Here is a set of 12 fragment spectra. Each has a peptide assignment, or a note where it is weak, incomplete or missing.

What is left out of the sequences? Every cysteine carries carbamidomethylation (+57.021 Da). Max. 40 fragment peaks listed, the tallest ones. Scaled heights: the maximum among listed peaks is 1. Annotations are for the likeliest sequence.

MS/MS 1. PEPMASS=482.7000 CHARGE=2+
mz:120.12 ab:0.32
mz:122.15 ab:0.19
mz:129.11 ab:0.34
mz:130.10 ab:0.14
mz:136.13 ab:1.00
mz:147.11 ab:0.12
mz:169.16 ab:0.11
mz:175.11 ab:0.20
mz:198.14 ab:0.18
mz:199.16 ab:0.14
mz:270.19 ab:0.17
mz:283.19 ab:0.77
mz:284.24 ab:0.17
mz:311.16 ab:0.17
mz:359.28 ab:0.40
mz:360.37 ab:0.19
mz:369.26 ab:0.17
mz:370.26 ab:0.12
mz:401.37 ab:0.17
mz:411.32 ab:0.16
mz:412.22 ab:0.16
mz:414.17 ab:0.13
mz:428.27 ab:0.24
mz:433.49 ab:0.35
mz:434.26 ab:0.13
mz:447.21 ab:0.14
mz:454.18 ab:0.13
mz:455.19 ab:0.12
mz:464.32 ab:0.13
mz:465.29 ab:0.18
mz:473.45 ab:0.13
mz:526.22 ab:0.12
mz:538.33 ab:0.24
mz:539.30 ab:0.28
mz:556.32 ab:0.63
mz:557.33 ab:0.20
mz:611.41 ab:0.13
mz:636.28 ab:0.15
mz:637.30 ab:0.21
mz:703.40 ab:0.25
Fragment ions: 175.11 -> y1, 359.28 -> y3, 526.22 -> y4, 401.37 -> y6^2, 311.16 -> b2, 428.27 -> y4-H3PO4, 556.32 -> y5-H3PO4, 636.28 -> y5-H2O, 637.30 -> y5-NH3, 283.19 -> a2, 411.32 -> a3, 703.40 -> y6-H3PO4 or b5, 433.49 -> precursor-H3PO4^2, 120.12 -> Imm-F, 557.33 -> y5-H3PO4 M+1
Shortlist:
- YFQS[Phospho]PSR [0.95]
- YFQSPS[Phospho]R [0.05]
Localization is not certain.
Elemental formula: C40H58N11O15P | Explained intensity: 47% | Protein: Serine/arginine-rich splicing factor 7 (SRSF7, Q16629) | Location: 189-195 | Species: Homo sapiens

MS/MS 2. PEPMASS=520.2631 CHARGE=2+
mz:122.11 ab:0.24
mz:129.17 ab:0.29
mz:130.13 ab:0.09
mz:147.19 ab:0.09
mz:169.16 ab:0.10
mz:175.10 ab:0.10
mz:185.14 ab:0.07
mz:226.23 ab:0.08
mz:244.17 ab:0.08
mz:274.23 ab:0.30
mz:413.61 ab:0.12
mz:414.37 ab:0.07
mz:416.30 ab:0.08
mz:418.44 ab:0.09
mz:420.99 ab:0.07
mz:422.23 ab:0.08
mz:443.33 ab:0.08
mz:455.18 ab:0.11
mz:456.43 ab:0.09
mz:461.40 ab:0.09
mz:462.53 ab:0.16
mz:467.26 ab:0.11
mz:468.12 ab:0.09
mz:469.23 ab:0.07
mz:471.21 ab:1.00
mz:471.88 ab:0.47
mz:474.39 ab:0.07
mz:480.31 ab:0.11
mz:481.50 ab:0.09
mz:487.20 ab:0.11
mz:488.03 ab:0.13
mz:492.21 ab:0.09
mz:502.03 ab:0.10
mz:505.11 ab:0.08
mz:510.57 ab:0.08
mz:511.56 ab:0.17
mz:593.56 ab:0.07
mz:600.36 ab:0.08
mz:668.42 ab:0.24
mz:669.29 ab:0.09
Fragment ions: 175.10 -> y1, 274.23 -> y2, 668.42 -> b6-H3PO4, 471.21 -> precursor-H3PO4^2, 511.56 -> precursor-H2O^2
Shortlist:
- ELQT[Phospho]TLVR [0.85]
- ELQTT[Phospho]LVR [0.10]
Localization is not certain.
Elemental formula: C41H75N12O17P | Explained intensity: 32% | Protein: Small subunit processome component 20 homolog (UTP20, O75691) | Location: 1887-1894 | Species: Homo sapiens

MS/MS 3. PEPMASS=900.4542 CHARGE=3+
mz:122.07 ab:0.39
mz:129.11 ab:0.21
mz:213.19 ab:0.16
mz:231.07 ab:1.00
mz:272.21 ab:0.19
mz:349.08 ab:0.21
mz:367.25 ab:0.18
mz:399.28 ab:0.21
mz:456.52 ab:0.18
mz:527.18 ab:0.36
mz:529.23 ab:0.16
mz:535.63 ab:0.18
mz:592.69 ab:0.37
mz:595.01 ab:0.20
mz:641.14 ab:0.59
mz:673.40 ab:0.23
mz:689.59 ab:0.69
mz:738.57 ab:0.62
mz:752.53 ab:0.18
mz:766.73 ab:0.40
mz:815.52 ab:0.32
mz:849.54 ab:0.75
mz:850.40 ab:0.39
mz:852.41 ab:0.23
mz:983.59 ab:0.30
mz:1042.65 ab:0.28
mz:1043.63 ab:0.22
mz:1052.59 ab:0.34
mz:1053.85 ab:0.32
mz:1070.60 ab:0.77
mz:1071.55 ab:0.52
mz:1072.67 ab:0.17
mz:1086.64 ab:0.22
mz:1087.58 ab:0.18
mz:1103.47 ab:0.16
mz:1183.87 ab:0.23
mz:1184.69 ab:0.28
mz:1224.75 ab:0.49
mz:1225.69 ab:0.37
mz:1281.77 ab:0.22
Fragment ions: 272.21 -> y2, 527.18 -> y5, 849.54 -> y9, 1087.58 -> y11, 1184.69 -> y12, 1281.77 -> y13, 738.57 -> y15^2, 815.52 -> y17^2, 673.40 -> b7, 983.59 -> b11, 1070.60 -> b12, 1224.75 -> b14, 1052.59 -> b12-H2O, 129.11 -> a1, 689.59 -> y15-H3PO4^2 or y14^2, 752.53 -> y8 or b8-H2O, 766.73 -> y16^2 or y17-H3PO4^2, 1042.65 -> a12 or b23-H2O^2, 1086.64 -> y12-H3PO4 or b25-H3PO4^2, 850.40 -> y9 M+1, 1071.55 -> b12 M+1, 1225.69 -> b14 M+1
Shortlist:
- RPPPGPAPAAASPGPPPPAS[Phospho]PPGAPASPR [0.99]
Elemental formula: C118H184N35O36P | Explained intensity: 62% | Protein: Potassium/sodium hyperpolarization-activated cyclic nucleotide-gated channel 2 (HCN2, Q9UL51) | Location: 760-788 | Species: Homo sapiens

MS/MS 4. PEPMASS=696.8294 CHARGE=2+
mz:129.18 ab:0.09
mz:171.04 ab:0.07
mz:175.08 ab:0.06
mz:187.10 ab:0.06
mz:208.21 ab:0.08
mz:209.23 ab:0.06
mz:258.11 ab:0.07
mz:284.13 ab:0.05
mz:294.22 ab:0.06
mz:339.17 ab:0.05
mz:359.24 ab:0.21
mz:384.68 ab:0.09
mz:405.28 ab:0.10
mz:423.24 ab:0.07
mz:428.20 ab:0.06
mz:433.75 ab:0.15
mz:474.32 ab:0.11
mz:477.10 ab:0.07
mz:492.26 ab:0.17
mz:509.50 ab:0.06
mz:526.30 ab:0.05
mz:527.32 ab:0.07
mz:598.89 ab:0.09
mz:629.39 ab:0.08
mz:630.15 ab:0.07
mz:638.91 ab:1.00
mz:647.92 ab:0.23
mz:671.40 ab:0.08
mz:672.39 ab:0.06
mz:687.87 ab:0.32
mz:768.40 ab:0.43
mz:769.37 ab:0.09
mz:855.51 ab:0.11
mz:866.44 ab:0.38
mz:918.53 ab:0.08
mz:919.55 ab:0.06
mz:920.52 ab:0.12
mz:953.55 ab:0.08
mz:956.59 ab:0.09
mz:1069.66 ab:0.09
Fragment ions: 175.08 -> y1, 359.24 -> y3, 526.30 -> y4, 769.37 -> y7, 866.44 -> y8, 433.75 -> y8^2, 953.55 -> y9, 339.17 -> b3, 428.20 -> y4-H3PO4, 671.40 -> y7-H3PO4, 855.51 -> y9-H3PO4, 956.59 -> y10-H3PO4, 1069.66 -> y11-H3PO4, 208.21 -> b2-H2O, 423.24 -> b4-NH3, 768.40 -> b8 or y8-H3PO4, 647.92 -> precursor-H3PO4^2, 687.87 -> precursor-H2O^2
Shortlist:
- QPLTSPGSVS[Phospho]PSR [0.65]
- QPLTSPGS[Phospho]VSPSR [0.35]
Localization is not certain.
Protein: Dematin (DMTN, Q08495) | Location: 7-19 | Species: Homo sapiens

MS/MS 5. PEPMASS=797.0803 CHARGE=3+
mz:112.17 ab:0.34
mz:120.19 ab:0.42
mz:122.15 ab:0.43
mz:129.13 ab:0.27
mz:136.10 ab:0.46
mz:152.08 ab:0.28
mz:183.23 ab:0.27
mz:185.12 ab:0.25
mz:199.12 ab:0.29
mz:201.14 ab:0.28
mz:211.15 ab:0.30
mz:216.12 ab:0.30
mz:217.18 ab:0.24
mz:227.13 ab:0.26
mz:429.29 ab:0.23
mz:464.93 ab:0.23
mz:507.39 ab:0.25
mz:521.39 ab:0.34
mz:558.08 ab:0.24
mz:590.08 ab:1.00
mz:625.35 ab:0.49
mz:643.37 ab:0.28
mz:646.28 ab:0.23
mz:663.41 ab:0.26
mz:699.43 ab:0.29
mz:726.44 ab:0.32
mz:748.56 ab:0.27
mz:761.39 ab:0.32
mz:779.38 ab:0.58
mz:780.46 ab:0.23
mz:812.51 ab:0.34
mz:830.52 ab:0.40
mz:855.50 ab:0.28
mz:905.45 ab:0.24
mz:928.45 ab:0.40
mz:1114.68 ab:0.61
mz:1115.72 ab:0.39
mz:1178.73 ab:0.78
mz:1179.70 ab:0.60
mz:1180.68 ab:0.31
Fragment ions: no assignments
Shortlist: no reliable match

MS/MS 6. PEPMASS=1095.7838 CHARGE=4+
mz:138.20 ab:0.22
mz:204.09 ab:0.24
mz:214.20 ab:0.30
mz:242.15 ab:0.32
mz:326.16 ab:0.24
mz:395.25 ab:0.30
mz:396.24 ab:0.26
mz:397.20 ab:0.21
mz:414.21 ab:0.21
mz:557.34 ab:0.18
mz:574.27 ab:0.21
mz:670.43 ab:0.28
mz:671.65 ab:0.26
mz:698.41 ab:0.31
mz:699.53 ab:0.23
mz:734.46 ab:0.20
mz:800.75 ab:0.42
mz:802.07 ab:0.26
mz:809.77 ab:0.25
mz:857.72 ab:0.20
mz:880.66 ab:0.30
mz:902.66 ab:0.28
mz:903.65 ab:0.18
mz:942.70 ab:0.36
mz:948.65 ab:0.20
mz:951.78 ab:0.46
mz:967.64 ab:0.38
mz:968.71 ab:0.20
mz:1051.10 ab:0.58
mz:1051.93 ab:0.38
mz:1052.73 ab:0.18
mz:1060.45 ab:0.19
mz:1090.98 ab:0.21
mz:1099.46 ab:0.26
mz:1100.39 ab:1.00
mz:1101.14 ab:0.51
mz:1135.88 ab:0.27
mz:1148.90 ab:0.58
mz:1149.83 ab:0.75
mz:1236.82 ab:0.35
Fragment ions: no assignments
Shortlist: no reliable match

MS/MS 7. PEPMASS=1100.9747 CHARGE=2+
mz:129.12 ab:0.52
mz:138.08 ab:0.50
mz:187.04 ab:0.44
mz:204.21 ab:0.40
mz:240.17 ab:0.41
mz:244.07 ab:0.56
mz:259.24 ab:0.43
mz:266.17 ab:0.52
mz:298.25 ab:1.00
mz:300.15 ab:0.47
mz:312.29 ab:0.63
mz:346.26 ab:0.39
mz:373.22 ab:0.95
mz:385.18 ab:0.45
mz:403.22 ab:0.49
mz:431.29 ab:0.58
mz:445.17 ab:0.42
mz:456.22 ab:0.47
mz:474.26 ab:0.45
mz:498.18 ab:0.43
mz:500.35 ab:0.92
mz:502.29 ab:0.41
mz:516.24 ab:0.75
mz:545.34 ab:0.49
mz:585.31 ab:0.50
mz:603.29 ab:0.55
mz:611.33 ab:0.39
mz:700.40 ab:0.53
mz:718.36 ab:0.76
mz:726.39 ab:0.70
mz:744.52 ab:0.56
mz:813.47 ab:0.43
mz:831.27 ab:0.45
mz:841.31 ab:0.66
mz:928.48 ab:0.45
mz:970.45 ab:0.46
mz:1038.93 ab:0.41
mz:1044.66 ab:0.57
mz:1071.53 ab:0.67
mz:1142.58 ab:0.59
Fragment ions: 431.29 -> y4, 726.39 -> y6, 841.31 -> y7, 970.45 -> y8, 1071.53 -> y9, 1142.58 -> y10, 373.22 -> b4, 502.29 -> b5, 603.29 -> b6, 718.36 -> b7, 500.35 -> y5-H3PO4, 298.25 -> b3-H2O, 585.31 -> b6-H2O, 813.47 -> b8-H2O, 928.48 -> b9-H2O
Shortlist:
- DSLGETDIDIATEDKS[Phospho]PVDT [0.98]
Elemental formula: C87H142N21O43P | Explained intensity: 44% | Protein: 3',5'-cyclic-AMP phosphodiesterase 4B (PDE4B, Q07343) | Location: 717-736 | Species: Homo sapiens

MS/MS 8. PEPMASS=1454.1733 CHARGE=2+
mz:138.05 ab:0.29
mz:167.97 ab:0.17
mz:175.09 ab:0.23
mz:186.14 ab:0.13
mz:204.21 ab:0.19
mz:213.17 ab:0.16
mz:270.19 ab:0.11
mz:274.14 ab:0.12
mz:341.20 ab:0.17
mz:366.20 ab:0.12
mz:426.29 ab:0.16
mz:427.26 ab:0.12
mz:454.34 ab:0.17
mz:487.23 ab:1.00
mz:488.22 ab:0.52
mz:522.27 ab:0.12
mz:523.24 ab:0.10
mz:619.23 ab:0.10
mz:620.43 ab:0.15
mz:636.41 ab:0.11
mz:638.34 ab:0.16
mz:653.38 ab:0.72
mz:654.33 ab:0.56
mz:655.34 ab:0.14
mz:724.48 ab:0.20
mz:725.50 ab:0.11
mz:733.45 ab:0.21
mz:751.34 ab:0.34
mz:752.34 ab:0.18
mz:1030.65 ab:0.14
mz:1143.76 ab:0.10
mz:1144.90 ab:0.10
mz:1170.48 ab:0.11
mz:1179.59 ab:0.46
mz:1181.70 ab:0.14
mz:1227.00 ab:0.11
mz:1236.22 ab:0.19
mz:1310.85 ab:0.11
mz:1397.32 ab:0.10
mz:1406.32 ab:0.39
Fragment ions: no assignments
Shortlist: unknown

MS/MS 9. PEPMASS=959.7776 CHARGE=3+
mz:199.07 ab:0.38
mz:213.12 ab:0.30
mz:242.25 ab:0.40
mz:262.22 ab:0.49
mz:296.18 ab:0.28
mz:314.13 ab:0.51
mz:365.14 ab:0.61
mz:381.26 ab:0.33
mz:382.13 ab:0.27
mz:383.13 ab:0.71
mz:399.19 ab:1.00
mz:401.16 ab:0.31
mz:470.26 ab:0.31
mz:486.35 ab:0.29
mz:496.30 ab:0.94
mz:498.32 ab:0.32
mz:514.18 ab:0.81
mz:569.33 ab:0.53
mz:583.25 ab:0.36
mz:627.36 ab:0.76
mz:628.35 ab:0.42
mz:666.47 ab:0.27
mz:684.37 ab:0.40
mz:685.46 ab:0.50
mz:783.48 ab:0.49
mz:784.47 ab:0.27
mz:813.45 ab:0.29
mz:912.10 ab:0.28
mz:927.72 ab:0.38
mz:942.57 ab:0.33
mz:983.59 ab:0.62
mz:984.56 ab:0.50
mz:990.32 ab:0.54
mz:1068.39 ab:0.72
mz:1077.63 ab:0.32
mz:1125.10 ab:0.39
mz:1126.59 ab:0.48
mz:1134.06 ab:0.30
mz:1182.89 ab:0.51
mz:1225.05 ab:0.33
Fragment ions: 262.22 -> y2, 399.19 -> y3, 498.32 -> y4, 569.33 -> y5, 813.45 -> y7, 983.59 -> y9, 1182.89 -> y22^2, 213.12 -> b2, 314.13 -> b3, 401.16 -> b4, 514.18 -> b5, 627.36 -> b6, 783.48 -> b8, 685.46 -> y13-H3PO4^2, 942.57 -> y18-H3PO4^2, 296.18 -> b3-H2O, 383.13 -> b4-H2O, 496.30 -> b5-H2O, 486.35 -> a5, 684.37 -> y6 or b7, 784.47 -> b8 M+1, 984.56 -> y9 M+1
Shortlist:
- DPTSLLGVLQAEADS[Phospho]TSEGLEDAVHSR [0.45]
- DPTSLLGVLQAEADSTS[Phospho]EGLEDAVHSR [0.30]
- DPTSLLGVLQAEADST[Phospho]SEGLEDAVHSR [0.25]
Localization is not certain.
Protein: Inverted formin-2 (INF2, Q27J81) | Location: 1133-1159 | Species: Homo sapiens

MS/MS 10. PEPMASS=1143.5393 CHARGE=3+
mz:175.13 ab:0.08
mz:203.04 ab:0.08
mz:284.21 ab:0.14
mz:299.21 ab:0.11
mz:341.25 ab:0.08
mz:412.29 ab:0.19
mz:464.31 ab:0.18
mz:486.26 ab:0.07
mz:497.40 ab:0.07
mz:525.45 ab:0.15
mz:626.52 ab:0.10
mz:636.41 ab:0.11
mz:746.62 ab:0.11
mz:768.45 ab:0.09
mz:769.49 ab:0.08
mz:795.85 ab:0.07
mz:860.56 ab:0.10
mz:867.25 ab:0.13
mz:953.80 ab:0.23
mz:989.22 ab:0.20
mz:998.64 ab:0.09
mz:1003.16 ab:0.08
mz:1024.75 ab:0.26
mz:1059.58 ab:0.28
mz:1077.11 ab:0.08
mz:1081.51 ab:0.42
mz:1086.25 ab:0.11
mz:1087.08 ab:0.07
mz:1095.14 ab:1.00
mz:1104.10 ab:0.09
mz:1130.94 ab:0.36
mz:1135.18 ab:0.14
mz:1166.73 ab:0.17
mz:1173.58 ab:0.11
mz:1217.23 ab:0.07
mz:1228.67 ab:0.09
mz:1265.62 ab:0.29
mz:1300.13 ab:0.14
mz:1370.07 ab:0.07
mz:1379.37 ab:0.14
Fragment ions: no assignments
Shortlist: none found

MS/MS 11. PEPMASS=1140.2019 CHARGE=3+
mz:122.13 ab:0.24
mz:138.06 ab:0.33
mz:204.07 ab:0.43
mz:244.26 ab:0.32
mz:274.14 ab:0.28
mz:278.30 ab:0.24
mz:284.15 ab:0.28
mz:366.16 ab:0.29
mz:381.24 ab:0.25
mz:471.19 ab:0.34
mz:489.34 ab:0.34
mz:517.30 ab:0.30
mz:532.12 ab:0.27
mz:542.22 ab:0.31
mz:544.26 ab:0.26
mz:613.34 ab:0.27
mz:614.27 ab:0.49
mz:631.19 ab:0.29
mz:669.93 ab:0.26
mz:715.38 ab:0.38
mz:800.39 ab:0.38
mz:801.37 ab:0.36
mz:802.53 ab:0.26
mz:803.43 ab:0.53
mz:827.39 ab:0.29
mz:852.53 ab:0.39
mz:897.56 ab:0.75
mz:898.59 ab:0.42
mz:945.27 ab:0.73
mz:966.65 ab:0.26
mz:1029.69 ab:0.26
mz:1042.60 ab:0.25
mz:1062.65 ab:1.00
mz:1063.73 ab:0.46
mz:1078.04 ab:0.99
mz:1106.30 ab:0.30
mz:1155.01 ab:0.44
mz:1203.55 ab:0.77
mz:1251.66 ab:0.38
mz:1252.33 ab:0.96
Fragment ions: no assignments
Shortlist: unassigned

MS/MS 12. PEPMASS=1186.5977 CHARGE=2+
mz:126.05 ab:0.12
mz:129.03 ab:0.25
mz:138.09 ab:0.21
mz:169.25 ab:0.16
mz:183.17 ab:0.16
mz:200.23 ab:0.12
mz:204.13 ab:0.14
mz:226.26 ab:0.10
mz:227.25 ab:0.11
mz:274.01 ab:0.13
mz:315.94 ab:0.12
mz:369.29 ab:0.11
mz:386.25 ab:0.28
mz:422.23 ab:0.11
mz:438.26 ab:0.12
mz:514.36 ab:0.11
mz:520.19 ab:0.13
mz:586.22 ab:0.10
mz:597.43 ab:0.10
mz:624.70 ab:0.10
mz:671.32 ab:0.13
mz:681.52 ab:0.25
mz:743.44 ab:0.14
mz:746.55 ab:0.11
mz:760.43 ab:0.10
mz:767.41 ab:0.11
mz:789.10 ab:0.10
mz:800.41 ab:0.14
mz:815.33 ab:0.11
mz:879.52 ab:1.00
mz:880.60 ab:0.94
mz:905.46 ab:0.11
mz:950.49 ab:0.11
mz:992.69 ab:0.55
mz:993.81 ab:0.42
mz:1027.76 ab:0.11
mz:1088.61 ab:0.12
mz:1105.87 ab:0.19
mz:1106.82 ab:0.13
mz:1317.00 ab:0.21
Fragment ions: no assignments
Shortlist: no peptide assigned

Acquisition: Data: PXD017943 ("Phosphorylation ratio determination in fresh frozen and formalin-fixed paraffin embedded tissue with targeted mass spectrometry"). Sample: Homo sapiens. The study tests whether targeted parallel reaction monitoring (PRM) can determine phosphorylation ratios of selected phosphosites (AHNAK, CAMK2D, EIF4B, EGFR) in formalin-fixed paraffin-embedded (FFPE) tissue as well as in fresh frozen (FF) tissue. Normal brain and glioblastoma tissues were processed in parallel as FF and FFPE, with stable isotope labelled peptide spikes and repeated processing and injections to assess reproducibility. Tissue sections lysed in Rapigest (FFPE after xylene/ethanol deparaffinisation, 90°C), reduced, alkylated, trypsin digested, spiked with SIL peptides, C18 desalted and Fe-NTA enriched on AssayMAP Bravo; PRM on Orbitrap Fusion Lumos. The data come from Orbitrap Fusion Lumos. The fragment scans are low resolution (about ±0.5 m/z).